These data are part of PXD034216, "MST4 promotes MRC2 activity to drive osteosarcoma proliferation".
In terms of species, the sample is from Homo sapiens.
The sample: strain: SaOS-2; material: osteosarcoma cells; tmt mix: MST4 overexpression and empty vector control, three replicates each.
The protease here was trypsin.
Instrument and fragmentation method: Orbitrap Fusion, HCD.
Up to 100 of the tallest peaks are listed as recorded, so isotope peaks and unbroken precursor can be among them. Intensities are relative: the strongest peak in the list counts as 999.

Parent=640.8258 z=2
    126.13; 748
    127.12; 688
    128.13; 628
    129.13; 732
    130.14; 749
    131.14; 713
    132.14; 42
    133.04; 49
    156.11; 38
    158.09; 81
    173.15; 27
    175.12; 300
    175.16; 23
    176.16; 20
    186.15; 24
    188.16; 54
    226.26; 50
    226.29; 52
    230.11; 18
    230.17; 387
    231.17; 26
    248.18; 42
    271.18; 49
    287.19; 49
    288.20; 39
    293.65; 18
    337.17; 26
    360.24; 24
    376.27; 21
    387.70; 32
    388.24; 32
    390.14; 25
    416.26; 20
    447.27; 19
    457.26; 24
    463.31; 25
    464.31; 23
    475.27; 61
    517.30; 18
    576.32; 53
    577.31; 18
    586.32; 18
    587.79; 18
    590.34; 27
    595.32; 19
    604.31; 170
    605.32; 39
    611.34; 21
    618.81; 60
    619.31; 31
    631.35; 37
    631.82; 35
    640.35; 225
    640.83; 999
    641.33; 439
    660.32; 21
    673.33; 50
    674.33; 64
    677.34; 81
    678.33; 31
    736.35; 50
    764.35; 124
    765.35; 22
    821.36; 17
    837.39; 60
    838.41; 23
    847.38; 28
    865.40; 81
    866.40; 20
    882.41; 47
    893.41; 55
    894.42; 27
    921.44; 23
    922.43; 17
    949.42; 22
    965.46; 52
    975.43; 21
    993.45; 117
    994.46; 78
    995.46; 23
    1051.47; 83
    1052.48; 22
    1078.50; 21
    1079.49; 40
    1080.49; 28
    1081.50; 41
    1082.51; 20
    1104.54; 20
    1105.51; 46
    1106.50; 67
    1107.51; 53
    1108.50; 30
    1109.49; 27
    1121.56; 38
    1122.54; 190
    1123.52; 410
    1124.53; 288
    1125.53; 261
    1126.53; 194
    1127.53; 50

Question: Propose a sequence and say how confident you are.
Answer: (+229.16)-GTSEC(+57.02)TQLR
Certainty: 0.99

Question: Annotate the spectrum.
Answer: 126.13 is reporter ion | 127.12 is reporter ion | 128.13 is reporter ion | 129.13 is reporter ion | 130.14 is reporter ion | 131.14 is reporter ion | 132.14 is reporter ion 13C | 133.04 is imm(C(cam)) | 158.09 is y1-NH3 | 175.12 is y1 | 230.17 is whole tag | 231.17 is whole tag 13C | 271.18 is y2-NH3 | 287.19 is b1 | 288.20 is y2 | 360.24 is a2 | 388.24 is b2 | 390.14 is int(C(+57.02)TQ) | 416.26 is y3 | 447.27 is a3 | 457.26 is b3-H2O | 475.27 is b3 | 517.30 is y4 | 576.32 is a4 | 604.31 is b4 | 605.32 is b4 13C | 631.82 is precursor-H2O++ | 640.83 is precursor++ | 641.33 is precursor++ 13C | 660.32 is y5-NH3 | 677.34 is y5 | 678.33 is y5 13C | 736.35 is a5 | 764.35 is b5 | 765.35 is b5 13C | 837.39 is a6 | 847.38 is b6-H2O | 865.40 is b6 | 866.40 is b6 13C | 893.41 is y7 | 894.42 is y7 13C | 965.46 is a7 | 975.43 is b7-H2O | 993.45 is b7 | 994.46 is b7 13C | 995.46 is b7 13C2